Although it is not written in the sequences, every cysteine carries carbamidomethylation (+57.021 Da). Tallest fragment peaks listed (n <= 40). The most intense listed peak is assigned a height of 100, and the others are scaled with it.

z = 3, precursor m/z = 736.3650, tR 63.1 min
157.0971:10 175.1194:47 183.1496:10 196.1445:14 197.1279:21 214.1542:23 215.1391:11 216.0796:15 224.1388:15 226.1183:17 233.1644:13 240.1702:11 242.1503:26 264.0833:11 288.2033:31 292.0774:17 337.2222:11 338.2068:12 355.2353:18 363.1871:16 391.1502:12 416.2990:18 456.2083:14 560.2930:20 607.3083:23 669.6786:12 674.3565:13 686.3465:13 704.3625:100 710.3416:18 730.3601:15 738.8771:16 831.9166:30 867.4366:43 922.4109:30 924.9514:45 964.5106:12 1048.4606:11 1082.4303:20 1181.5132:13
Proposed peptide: ETKDAWEIDRSTLQLMDR
Probability correct: 90%
Close rivals: none close
Mods: none; Precursor mass error: +2.0 ppm; Share of listed intensity explained: 29%; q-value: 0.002; Protein: Tyrosine-protein kinase (DPMN_083913, A0A9D3Y9P6); Residues: 238-255; Organism: Dreissena polymorpha; Neutral mass: 2206.073 Da; Order not shown by the fragments: E1-K3, I8-D17
Fragment matches: 175.1194 = y1, 924.9514 = y15^2+, 867.4366 = y14^2+, 831.9166 = y13^2+, 355.2353 = int LQL, 738.8771 = y12^2+, 730.3601 = prec-H2O^3+, 456.2083 = b4-H2O, 674.3565 = y11^2+

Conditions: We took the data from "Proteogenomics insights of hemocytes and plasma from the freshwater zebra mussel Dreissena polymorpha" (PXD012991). Source species: Dreissena polymorpha. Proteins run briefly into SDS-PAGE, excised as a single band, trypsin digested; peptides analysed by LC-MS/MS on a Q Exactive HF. Cleaved with trypsin.